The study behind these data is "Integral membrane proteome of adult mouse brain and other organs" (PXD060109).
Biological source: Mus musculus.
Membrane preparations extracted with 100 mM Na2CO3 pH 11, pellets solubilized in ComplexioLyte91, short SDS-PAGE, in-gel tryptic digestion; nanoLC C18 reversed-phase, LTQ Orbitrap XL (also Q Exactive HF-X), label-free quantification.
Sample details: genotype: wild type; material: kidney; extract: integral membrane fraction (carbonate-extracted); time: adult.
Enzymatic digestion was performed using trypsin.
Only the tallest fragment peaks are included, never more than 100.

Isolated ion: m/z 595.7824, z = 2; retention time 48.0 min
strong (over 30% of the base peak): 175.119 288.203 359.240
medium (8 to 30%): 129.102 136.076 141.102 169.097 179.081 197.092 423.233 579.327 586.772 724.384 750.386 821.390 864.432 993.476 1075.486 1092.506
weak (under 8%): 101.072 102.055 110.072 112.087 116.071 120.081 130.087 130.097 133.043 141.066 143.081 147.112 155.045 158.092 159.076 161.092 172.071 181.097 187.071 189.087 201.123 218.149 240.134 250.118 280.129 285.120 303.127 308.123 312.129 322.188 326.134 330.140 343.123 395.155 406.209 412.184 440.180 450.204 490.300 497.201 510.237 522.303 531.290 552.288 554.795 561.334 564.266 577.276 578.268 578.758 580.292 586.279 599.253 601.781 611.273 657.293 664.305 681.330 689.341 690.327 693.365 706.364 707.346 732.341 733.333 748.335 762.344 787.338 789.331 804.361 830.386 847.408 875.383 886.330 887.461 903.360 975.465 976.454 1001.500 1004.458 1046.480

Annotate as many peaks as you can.
y1 +R = 175.119 | y2 +L = 288.203 | y3 +A = 359.240 | y4 +C[Trioxidation] = 510.237 | y6 +HT = 748.335 | b2 +NG = 172.071 | b4 +GT = 330.140 | b7 +LHT = 681.330 | b9 +C[Trioxidation]A = 903.360 | y1-NH3 = 158.092 | b2-NH3 = 155.045 | b4-H2O = 312.129 | b7-NH3 = 664.305 | b9-NH3 = 886.330 | p-H2O 2+ = 586.772 | immonium H = 110.072 | immonium R-NH3 = 112.087

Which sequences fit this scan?
1. NGGTLHTC[Trioxidation]ALR (confidence 90%)

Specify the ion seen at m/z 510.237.
m/z: 510.237 | Ion: y4 | Description: the last 4 residues (CALR), charge 1+

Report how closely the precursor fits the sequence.
Calculated m/z: 595.7828; error: -0.6 ppm.

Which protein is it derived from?
NADPH-dependent 3-keto-steroid reductase Hsd3b4 (Hsd3b4, Q61767), residues 176 to 186 (not unique: other genes encoding it, 2).